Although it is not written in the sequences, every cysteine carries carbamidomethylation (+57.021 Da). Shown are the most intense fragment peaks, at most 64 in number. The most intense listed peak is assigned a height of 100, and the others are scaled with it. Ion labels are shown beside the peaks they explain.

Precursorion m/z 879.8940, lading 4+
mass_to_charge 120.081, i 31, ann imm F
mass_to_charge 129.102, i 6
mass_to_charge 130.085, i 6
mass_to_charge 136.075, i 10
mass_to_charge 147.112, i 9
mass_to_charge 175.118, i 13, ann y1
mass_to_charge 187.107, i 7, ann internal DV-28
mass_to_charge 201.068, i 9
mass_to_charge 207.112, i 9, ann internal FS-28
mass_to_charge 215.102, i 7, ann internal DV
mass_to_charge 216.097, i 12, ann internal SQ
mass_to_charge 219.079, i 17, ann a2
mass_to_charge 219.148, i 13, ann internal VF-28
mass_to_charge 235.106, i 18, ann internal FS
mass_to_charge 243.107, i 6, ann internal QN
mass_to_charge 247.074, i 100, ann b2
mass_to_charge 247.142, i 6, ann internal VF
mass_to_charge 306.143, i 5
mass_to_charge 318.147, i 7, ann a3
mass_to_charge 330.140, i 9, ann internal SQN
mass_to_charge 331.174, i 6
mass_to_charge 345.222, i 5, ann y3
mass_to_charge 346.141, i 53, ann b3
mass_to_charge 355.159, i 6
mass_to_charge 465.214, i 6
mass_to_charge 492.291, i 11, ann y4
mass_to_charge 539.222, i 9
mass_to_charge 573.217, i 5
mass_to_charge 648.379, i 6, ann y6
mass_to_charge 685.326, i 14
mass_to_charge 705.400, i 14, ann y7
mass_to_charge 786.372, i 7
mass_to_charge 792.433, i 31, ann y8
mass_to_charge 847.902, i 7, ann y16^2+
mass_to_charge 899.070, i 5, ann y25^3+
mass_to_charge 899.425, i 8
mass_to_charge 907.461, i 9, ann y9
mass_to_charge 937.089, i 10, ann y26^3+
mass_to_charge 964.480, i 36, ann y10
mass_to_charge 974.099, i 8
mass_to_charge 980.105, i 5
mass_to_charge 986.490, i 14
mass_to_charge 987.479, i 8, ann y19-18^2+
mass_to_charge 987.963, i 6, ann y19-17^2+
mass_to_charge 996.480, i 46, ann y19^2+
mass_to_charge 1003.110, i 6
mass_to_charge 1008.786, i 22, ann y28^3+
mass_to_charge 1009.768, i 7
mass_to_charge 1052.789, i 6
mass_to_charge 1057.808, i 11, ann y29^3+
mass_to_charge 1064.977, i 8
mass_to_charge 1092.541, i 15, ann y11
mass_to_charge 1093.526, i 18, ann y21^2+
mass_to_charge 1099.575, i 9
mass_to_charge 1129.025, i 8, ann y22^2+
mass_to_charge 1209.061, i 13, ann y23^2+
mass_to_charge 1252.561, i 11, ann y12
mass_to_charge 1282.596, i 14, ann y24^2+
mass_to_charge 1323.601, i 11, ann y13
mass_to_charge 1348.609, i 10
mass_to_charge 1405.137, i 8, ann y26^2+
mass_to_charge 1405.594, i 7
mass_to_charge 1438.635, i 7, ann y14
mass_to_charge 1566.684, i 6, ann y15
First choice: MDVFSQNMFCAGHPSLKQDACQGDSGGVFAVR [99%]
Modified residues: only the fixed ones; Precursor error: -0.3 ppm; Cleavages seen: 24 of 31; Neutral mass: 3515.547 Da

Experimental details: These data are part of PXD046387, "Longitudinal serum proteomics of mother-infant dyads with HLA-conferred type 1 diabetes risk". organism=Homo sapiens. Experimental condition: material: serum; clinical group: HLA-conferred type 1 diabetes risk; time: time of delivery. The digesting enzyme was trypsin. The measurements used Q Exactive HF as the mass spectrometer and HCD for fragmentation.